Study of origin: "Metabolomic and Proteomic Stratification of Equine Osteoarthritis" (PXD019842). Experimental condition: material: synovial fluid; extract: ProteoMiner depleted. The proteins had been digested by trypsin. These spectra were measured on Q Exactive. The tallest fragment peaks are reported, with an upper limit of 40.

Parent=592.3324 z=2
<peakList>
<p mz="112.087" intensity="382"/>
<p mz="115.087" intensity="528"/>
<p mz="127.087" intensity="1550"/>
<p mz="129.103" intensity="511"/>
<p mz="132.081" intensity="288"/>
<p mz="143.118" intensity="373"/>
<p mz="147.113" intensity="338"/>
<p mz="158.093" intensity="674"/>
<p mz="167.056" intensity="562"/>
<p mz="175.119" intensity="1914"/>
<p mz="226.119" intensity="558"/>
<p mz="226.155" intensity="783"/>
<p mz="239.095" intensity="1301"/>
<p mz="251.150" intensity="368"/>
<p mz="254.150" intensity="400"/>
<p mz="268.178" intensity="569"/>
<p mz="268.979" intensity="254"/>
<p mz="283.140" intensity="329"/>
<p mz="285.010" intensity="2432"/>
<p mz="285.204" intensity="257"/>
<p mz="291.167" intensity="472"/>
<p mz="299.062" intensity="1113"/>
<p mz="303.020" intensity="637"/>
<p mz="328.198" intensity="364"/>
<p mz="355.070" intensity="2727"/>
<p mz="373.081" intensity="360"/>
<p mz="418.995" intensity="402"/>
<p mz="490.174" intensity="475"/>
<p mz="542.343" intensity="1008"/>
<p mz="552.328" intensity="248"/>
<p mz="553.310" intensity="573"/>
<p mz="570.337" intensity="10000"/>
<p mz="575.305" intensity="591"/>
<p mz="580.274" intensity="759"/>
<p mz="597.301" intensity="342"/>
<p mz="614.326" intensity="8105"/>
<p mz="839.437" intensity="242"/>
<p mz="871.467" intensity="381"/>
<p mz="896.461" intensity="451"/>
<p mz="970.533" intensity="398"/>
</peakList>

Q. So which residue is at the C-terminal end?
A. The residue is arginine (R).

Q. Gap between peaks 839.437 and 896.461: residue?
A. Here the gap is 57.024, a match for glycine (G) with its residue mass of 57.021.

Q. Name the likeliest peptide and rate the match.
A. (cam)-RVVSDPQGIR [very likely]

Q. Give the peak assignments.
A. 175.119 y1, 570.337 y5, 871.467 y8, 970.533 y9, 614.326 b5, 839.437 b7, 896.461 b8, 158.093 y1-NH3, 328.198 y3-NH3, 553.310 y5-NH3, 597.301 b5-NH3, 285.204 a2, 226.119 internal-PQ, 283.140 internal-PQG, 112.087 immonium R-NH3

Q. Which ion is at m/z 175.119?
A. The peak at m/z 175.119 comes from y1, that is, the last residue (R), charge 1+.